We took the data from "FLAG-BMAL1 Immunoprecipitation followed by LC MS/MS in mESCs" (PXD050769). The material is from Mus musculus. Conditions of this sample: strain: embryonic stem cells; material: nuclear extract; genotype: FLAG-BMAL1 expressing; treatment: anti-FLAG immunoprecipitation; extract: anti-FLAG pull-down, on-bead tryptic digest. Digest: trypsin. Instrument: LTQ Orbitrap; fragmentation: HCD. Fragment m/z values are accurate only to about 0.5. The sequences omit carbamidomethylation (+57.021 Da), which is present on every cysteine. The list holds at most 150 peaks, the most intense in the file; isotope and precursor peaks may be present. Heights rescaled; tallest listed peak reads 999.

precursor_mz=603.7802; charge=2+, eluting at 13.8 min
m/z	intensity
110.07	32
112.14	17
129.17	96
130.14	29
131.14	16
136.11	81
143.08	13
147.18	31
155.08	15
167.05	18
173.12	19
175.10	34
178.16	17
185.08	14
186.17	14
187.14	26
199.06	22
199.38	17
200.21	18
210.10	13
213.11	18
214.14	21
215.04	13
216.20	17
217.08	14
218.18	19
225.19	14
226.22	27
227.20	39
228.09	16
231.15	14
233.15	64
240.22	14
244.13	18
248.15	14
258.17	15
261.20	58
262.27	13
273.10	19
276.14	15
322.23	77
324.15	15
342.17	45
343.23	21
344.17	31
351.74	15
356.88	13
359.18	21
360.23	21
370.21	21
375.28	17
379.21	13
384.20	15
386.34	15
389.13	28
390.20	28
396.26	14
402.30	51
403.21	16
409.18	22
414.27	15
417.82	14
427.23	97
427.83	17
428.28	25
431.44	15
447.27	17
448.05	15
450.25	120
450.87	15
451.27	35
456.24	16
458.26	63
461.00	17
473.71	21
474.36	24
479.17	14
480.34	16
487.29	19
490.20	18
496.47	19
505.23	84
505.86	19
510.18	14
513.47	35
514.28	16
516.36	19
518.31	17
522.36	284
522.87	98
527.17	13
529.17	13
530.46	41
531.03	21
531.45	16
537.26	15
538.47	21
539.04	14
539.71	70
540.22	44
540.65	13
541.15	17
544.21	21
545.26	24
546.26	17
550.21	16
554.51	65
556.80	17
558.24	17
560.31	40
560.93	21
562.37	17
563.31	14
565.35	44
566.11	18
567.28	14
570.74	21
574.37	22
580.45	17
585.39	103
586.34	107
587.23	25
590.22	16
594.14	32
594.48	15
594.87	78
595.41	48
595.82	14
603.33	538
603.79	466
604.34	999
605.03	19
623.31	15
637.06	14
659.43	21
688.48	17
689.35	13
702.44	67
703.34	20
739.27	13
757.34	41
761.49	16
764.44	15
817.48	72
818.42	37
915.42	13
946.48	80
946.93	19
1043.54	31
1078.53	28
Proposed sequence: YPEDHDFRK, 0.99
PTMs: none; Molecular formula: C54H75N15O17; Theoretical neutral mass: 1205.5465 Da; Error: -0.6 ppm; Protein's organism: Mus musculus; Neutral mass: 1205.546 Da; Residues whose order the peaks leave open: F7-R8
Fragment matches: [(110.07, "H immonium"), (129.17, "y1-H2O"), (147.18, "y1"), (233.15, "a2"), (261.20, "b2"), (390.20, "b3"), (450.25, "y3"), (487.29, "b4-H2O"), (505.23, "b4"), (522.36, "y8^2"), (565.35, "y4"), (594.87, "prec-H2O^2"), (702.44, "y5"), (703.34, "y5 13C"), (757.34, "b6"), (817.48, "y6"), (818.42, "y6 13C"), (946.48, "y7"), (1043.54, "y8")]